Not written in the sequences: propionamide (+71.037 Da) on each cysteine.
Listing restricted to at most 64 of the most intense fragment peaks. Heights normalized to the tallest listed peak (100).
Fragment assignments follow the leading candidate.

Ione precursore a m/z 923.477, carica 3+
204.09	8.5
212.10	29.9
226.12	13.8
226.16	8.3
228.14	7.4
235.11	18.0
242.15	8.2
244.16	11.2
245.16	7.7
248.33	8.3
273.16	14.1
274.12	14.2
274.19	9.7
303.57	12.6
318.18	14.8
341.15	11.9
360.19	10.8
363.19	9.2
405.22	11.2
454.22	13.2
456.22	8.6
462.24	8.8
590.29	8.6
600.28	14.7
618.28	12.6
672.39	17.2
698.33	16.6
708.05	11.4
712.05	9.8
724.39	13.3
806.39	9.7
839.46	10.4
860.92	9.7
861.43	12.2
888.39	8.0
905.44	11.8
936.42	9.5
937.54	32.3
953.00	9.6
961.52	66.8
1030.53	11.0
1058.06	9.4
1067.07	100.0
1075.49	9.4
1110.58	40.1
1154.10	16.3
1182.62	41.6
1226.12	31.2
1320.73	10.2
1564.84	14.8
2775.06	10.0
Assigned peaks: [(212.10, "internal-PN"), (228.14, "internal-VQ"), (235.11, "internal-FS"), (318.18, "b3"), (363.19, "y3"), (405.22, "b4"), (462.24, "b5"), (618.28, "b7-18"), (672.39, "y6"), (839.46, "y15(2+)"), (937.54, "y9"), (953.00, "y17-17(2+)"), (961.52, "y17(2+)"), (1058.06, "y19-18(2+)"), (1067.07, "y19(2+)"), (1110.58, "y20(2+)"), (1154.10, "b22(2+)"), (1182.62, "y22(2+)"), (1226.12, "y23(2+)"), (1564.84, "y14")]
Ranked matches:
1. GLFSGSSPNPFLEDVQRPPAPLVTDK (probable)
Modified residues: none; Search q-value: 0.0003; Protein match: All-trans-retinol 13,14-reductase (RETSAT, E1BDK9); Protein's organism: Bos taurus; Precursor neutral mass: 2767.409 Da; Order not shown by the fragments: G1-F3, P8-N9, P10-F11, E13-R17, P18-A20, P21-L22, T24-K26

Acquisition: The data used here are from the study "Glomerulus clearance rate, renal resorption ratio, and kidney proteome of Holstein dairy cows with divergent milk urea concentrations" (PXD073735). The origin of the sample is Bos taurus. Proteins were digested with trypsin. The instrument used was Q Exactive HF.